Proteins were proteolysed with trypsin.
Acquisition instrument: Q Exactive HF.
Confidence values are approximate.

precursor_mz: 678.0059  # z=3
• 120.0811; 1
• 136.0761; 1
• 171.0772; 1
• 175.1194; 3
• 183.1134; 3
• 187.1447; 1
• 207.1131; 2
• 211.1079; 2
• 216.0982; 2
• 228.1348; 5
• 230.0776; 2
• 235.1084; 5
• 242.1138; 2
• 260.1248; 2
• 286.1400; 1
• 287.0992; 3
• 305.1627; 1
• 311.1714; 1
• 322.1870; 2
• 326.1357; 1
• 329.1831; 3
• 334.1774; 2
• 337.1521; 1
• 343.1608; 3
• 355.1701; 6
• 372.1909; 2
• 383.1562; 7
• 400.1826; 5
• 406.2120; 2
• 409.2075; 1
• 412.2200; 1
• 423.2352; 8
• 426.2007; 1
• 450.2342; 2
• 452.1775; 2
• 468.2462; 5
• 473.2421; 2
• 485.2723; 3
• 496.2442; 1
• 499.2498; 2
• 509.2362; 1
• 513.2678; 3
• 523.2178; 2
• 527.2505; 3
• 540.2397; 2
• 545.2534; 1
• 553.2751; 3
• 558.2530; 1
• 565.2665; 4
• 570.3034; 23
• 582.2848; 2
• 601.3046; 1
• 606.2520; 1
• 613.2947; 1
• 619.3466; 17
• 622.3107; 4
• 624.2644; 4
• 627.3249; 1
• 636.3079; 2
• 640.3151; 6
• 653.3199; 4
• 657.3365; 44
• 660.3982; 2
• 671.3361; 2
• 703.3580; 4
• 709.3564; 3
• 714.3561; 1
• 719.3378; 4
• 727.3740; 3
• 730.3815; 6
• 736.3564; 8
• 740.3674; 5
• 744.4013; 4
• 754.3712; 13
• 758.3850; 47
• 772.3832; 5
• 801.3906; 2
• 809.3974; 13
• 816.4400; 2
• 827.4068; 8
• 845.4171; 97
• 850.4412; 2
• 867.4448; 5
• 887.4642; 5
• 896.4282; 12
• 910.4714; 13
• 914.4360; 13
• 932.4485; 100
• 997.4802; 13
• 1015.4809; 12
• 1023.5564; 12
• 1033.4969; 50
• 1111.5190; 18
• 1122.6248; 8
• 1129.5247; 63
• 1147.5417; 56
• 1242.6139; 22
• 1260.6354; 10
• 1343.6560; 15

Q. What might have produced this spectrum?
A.
- LNDGLSATLNTSSTSFTFR (prob. 0.99)

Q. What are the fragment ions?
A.
| m/z | ion |
|---|---|
| 175.1194 | y1 |
| 322.1870 | y2 |
| 423.2352 | y3 |
| 570.3034 | y4 |
| 657.3365 | y5 |
| 758.3850 | y6 |
| 845.4171 | y7 |
| 932.4485 | y8 |
| 1033.4969 | y9 |
| 1147.5417 | y10 |
| 1260.6354 | y11 |
| 228.1348 | b2 |
| 343.1608 | b3 |
| 400.1826 | b4 |
| 513.2678 | b5 |
| 671.3361 | b7 |
| 772.3832 | b8 |
| 305.1627 | y2-NH3 |
| 406.2120 | y3-NH3 |
| 553.2751 | y4-NH3 |
| 640.3151 | y5-NH3 |
| 740.3674 | y6-H2O |
| 827.4068 | y7-H2O |
| 914.4360 | y8-H2O |
| 1015.4809 | y9-H2O |
| 1129.5247 | y10-H2O |
| 565.2665 | y10-H2O^2 |
| 1242.6139 | y11-H2O |
| 1343.6560 | y12-H2O |
| 211.1079 | b2-NH3 |
| 326.1357 | b3-NH3 |
| 383.1562 | b4-NH3 |
| 496.2442 | b5-NH3 |
| 582.2848 | b6-H2O |
| 653.3199 | b7-H2O |
| 754.3712 | b8-H2O |
| 372.1909 | a4 |
| 485.2723 | a5 |
| 207.1131 | internal-SF-CO |
| 216.0982 | internal-NT |
| 230.0776 | internal-ND |
| 235.1084 | internal-SF |
| 242.1138 | internal-SAT-H2O |
| 260.1248 | internal-SAT |
| 286.1400 | internal-DGL |
| 287.0992 | internal-NDG |
| 311.1714 | internal-TLN-H2O |
| 329.1831 | internal-TLN |
| 120.0811 | Imm-F |

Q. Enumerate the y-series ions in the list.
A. y1, y2, y3, y4, y5, y6, y7, y8, y9, y10 and y11.

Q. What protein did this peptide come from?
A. SAG-related sequence protein SRS48K (TGVEG_442360, V4Z6S0, Toxoplasma gondii), residues 196 to 214 (not unique: other genes encoding it, 1).

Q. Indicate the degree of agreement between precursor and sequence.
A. Calculated m/z: 678.0042; error: +2.4 ppm.

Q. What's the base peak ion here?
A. The ion observed at m/z 932.4485 is y8. It represents the last 8 residues (SSTSFTFR), charge 1+.